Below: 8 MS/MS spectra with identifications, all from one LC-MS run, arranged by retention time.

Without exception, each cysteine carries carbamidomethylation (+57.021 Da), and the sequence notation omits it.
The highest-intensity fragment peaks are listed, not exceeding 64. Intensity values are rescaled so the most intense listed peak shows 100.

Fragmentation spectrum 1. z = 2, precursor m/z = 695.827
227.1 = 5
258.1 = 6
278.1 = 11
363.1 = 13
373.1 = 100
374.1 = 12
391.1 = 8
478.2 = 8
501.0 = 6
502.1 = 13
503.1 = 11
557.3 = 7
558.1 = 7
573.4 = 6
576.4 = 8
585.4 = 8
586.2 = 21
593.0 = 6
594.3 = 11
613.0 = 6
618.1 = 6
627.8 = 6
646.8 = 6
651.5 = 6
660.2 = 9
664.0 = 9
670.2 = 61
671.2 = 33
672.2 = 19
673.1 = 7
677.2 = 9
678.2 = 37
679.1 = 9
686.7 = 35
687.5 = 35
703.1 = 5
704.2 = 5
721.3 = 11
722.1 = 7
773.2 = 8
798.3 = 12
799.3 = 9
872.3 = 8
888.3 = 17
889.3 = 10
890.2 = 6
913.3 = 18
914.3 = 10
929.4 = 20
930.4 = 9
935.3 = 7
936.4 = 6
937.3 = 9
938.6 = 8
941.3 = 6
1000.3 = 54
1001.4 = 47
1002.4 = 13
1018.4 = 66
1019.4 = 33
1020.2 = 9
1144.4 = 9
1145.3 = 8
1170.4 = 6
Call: GYGLSDQPAEPEK
Assignment confidence: very strong, 99%
Also possible: none close
Cleavages seen: 9 of 12; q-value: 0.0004; Precursor neutral mass: 1389.639 Da
Interpreted peaks:
ion	m/z
y3	373.1
y4	502.1
y5	573.4
y6	670.2
y7	798.3
y8	913.3
y9	1000.3
y10++	557.3
y11	1170.4
y11++	586.2
b3	278.1
b4	391.1
b5	478.2
b7	721.3
b10	1018.4
y2-H2O	258.1
b7-H2O	703.1
b7-NH3	704.2
b9-NH3	872.3
a4	363.1
parent-H2O++	686.7
y3 13C	374.1
y6 13C	671.2
y8 13C	914.3
b10 13C	1019.4

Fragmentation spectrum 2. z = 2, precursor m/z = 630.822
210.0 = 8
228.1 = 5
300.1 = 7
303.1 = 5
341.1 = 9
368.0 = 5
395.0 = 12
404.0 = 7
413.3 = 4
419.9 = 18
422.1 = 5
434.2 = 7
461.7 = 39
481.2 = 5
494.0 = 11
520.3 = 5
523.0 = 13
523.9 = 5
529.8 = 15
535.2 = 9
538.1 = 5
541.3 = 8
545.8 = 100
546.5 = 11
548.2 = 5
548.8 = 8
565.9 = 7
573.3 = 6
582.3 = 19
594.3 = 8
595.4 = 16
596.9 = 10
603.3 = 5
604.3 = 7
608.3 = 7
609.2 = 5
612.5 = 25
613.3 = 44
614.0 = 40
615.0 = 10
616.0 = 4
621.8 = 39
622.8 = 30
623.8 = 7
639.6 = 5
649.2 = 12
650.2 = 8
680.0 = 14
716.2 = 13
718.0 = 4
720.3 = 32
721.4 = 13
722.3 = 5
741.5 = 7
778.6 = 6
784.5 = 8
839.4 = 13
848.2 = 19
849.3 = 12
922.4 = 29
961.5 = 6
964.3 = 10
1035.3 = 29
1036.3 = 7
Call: EGLLQANTMQR
Assignment confidence: very strong, 99%
Also possible: none close
Cleavages seen: 7 of 10; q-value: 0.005; Precursor neutral mass: 1259.629 Da
Interpreted peaks:
ion	m/z
y2	303.1
y3	434.2
y4	535.2
y5	649.2
y6	720.3
y7	848.2
y8	961.5
y8++	481.2
b3	300.1
b4	413.3
b5	541.3
b4-H2O	395.0
b6-H2O	594.3
parent-H2O++	621.8
y6 13C	721.4
y7 13C	849.3

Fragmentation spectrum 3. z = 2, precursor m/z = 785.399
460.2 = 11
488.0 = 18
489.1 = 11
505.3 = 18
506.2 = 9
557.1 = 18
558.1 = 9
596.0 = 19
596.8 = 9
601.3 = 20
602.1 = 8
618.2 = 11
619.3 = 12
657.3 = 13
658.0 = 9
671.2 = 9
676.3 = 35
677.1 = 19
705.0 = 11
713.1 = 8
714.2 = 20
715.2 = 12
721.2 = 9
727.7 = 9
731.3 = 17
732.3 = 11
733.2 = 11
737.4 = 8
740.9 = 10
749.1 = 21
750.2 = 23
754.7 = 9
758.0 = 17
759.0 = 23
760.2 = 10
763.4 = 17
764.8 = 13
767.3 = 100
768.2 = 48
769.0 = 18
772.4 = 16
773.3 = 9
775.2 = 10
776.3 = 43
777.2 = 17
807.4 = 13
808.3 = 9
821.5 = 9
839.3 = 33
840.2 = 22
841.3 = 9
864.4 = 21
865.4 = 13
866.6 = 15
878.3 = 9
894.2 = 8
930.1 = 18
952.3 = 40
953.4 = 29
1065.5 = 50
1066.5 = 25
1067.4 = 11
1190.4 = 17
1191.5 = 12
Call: YAGNVIIYGTNAEGK
Assignment confidence: strong, 90%
Also possible: none close
Cleavages seen: 5 of 14; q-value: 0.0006; Precursor neutral mass: 1568.783 Da
Interpreted peaks:
ion	m/z
y6	619.3
y7	676.3
y8	839.3
y9	952.3
y10	1065.5
b5	505.3
b6	618.2
b7	731.3
b5-NH3	488.0
b7-NH3	714.2
b6-NH3 or y6-H2O	601.3
parent-H2O++	776.3
y7 13C	677.1
b7-NH3 13C	715.2
y8 13C	840.2
y9 13C	953.4
y10 13C	1066.5

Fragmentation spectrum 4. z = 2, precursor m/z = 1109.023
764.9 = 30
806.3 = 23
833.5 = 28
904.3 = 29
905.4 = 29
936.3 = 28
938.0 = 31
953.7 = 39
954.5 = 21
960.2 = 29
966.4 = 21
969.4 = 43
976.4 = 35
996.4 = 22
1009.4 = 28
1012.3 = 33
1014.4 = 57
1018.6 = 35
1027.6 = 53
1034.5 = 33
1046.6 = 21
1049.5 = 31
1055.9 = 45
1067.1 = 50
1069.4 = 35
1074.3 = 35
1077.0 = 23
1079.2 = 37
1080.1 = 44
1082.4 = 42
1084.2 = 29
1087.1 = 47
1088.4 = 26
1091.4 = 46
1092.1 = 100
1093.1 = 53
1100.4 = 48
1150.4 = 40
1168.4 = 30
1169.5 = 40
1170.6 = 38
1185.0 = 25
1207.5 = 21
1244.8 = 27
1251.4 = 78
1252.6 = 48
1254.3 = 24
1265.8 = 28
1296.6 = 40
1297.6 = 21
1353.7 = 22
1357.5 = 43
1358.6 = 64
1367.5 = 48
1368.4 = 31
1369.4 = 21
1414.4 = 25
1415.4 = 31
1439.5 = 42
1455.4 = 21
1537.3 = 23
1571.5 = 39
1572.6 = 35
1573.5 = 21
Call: ALYNALGFAQTNFQNEMER
Assignment confidence: strong, 90%
Also possible: none close
Cleavages seen: 6 of 18; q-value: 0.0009; Precursor neutral mass: 2216.031 Da
Interpreted peaks:
ion	m/z
y6	806.3
y8	1067.1
y9	1168.4
y10	1296.6
y11	1367.5
y13	1571.5
b10	1049.5
b11	1150.4
y7-NH3	936.3
b8-NH3	833.5
b9-NH3	904.3
y10 13C	1297.6
y11 13C	1368.4
y13 13C	1572.6

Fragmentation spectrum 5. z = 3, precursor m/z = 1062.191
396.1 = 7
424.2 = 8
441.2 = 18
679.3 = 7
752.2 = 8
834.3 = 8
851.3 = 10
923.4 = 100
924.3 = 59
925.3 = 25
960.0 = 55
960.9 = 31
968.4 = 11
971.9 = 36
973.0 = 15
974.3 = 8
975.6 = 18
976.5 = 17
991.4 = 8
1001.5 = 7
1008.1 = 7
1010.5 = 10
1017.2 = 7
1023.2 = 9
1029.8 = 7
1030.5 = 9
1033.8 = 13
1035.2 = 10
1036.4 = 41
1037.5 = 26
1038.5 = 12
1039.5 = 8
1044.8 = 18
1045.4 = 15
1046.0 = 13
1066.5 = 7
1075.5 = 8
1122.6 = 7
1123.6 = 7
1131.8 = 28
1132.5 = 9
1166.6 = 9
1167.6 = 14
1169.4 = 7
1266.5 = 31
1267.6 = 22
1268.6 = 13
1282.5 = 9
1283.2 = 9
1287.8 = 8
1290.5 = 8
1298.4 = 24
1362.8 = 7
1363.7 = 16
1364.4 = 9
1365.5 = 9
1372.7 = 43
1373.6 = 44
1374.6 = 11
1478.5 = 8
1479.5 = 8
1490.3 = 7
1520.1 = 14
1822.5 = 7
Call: GLNGVPDVVECSYVESNVTELPFFASQVK
Assignment confidence: strong, 90%
Also possible: none close
Cleavages seen: 13 of 28; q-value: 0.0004; Precursor neutral mass: 3183.551 Da
Interpreted peaks:
ion	m/z
y6	679.3
y8	923.4
y9	1036.4
y11	1266.5
y12	1365.5
y13	1479.5
y18++	1023.2
y20++	1167.6
y24++	1372.7
b5	441.2
b8	752.2
b9	851.3
b18++	960.0
b19++	1010.5
b21++	1131.8
b25++	1362.8
b28++	1520.1
y24-H2O++	1363.7
b5-NH3	424.2
b9-NH3	834.3
b13-NH3	1373.6
b19-H2O++	1001.5
y8 13C	924.3
y9 13C	1037.5
y11 13C	1267.6
b13-NH3 13C	1374.6

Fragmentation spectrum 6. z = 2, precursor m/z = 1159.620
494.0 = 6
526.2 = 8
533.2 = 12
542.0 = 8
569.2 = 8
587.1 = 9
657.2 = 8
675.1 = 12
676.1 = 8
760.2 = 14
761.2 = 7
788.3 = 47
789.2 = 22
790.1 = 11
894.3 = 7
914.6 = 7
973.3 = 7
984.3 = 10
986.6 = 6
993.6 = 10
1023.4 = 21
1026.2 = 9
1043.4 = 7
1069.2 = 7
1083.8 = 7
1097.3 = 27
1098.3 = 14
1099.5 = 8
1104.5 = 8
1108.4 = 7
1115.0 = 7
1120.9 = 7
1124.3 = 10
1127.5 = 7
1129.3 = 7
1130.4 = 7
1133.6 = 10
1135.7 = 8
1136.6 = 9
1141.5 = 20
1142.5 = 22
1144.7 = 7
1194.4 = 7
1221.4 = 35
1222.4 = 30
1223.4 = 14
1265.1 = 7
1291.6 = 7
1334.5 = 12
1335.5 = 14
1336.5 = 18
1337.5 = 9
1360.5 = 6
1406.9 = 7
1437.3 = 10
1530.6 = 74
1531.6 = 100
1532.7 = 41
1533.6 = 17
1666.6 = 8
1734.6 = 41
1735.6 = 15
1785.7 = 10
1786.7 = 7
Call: MLELGMIPVLPSFSGNVPAAFK
Assignment confidence: strong, 90%
Also possible: none close
Cleavages seen: 6 of 21; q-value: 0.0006; Precursor neutral mass: 2317.225 Da
Interpreted peaks:
ion	m/z
y5	533.2
y11	1124.3
y12	1221.4
y13	1334.5
y15	1530.6
b6	675.1
b7	788.3
b9	984.3
b10	1097.3
b11	1194.4
b17	1785.7
b5-H2O	526.2
b6-H2O	657.2
a7	760.2
b7 13C	789.2
b10 13C	1098.3
y12 13C	1222.4
b17 13C	1786.7

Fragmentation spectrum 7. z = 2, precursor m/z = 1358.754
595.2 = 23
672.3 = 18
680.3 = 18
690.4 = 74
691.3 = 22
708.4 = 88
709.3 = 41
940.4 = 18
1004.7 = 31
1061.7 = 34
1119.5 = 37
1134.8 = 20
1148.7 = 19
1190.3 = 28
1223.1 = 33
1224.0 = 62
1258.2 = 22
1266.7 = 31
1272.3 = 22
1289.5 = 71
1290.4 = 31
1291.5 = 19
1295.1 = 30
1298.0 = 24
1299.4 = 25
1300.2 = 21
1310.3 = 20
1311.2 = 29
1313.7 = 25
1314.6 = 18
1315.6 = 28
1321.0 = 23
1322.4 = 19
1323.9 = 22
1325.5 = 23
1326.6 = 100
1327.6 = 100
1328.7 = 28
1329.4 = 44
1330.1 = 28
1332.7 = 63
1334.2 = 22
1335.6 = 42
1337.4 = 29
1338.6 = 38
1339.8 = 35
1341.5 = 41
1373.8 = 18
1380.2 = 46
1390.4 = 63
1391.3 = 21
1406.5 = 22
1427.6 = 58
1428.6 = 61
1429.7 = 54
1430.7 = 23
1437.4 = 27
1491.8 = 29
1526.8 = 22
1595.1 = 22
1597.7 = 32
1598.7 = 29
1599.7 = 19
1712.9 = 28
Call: SPSPLLLPAQDAVTPLSELEAIDLVK
Assignment confidence: strong, 90%
Also possible: none close
Cleavages seen: 10 of 25; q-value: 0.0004; Precursor neutral mass: 2715.493 Da
Interpreted peaks:
ion	m/z
y12	1326.6
y13	1427.6
y14	1526.8
y15	1597.7
y16	1712.9
y20++	1061.7
y23++	1223.1
y24++	1266.7
y25++	1315.6
b6	595.2
b7	708.4
b11	1119.5
b13	1289.5
a7	680.3
b7 13C	709.3
b13 13C	1290.4
y12 13C	1327.6
y13 13C	1428.6
y15 13C	1598.7

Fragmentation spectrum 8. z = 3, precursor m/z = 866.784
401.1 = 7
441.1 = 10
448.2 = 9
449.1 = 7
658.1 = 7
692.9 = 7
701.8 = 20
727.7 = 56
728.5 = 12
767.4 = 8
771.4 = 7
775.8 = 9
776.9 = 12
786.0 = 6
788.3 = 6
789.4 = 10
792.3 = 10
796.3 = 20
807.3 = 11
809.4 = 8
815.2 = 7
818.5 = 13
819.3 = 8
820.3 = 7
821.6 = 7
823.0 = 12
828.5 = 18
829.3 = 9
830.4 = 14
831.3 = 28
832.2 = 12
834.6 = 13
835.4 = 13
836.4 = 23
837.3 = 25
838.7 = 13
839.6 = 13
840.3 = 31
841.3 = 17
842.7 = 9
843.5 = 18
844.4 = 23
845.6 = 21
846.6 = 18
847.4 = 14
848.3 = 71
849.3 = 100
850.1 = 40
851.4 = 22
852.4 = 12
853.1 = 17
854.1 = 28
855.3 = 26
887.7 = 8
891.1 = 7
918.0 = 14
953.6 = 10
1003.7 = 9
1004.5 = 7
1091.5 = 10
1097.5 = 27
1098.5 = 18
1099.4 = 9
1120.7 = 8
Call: CSTDETAALVLQLVPVIMMELHK
Assignment confidence: strong, 90%
Also possible: none close
Cleavages seen: 7 of 22; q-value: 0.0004; Precursor neutral mass: 2597.330 Da
Interpreted peaks:
ion	m/z
y6	788.3
y9	1097.5
y13++	775.8
y18++	1003.7
b8	836.4
b13++	701.8
b16++	849.3
y6-NH3	771.4
b13-H2O++	692.9
b16-H2O++	840.3
y9 13C	1098.5

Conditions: enzyme=trypsin. For these spectra the fragmentation method was CID. Expect fragment mass errors of up to 0.5 m/z.